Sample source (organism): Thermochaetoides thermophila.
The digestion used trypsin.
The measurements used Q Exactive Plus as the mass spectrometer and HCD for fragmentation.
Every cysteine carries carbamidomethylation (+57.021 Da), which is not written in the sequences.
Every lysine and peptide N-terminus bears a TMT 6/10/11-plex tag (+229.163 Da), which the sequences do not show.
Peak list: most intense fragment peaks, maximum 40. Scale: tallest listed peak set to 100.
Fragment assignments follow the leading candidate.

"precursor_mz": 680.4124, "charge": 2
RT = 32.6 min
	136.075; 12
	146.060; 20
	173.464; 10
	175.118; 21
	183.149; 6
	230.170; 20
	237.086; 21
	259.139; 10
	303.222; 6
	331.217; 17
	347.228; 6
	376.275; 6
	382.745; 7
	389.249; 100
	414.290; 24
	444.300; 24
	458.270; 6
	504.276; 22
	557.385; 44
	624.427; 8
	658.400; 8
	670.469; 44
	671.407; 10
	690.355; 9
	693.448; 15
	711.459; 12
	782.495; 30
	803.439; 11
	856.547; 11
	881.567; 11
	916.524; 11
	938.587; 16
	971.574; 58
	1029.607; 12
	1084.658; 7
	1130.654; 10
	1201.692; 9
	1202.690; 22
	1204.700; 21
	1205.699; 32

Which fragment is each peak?
y1 175.118 | cleaved tag 230.170 | y2-NH3 259.139 | a1 303.222 | b1 331.217 | y3 389.249 | b2 444.300 | y4 504.276 | b3 557.385 | b4 670.469 | parent-H2O++ 671.407 | y5 690.355 | y6 803.439 | b5 856.547 | y7 916.524 | b6 971.574 | y8 1029.607 | b7 1084.658

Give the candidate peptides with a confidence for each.
1. TLIIWN(+0.98)LTR (prob. 0.99)